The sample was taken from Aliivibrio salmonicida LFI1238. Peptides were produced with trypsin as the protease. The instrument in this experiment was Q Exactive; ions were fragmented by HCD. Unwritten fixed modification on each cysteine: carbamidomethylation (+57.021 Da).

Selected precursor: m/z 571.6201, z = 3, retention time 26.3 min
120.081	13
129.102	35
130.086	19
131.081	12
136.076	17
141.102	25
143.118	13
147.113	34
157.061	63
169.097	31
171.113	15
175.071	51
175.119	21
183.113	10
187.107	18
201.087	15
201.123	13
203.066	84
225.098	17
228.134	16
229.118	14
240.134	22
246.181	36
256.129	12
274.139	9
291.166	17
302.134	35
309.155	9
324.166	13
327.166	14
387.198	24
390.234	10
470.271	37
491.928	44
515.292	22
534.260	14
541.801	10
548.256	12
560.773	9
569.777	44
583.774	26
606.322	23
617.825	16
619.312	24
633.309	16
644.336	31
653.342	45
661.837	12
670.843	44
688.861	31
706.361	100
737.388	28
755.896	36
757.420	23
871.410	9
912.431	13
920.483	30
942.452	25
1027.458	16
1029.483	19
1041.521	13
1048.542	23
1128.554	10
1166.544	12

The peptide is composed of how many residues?
It contains 15 residues.

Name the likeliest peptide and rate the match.
SDVAEELDRLDSHVK
Confidence: 0.99

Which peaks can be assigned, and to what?
129.102 y1-H2O, 130.086 y1-NH3, 147.113 y1, 175.071 a2, 203.066 b2, 246.181 y2, 274.139 a3, 302.134 b3, 324.166 internal SHV, 470.271 y4, 541.801 y9++, 606.322 y10++, 661.837 y11-H2O++, 670.843 y11++, 706.361 y12++, 755.896 y13++, 1128.554 b10
Likely co-fragmented peptide: AGLPAASVQYIEKPDR (3+), giving 175.119 y1, 387.198 y3, 515.292 y4, 644.336 y5, 757.420 y6, 920.483 y7, 1048.542 y8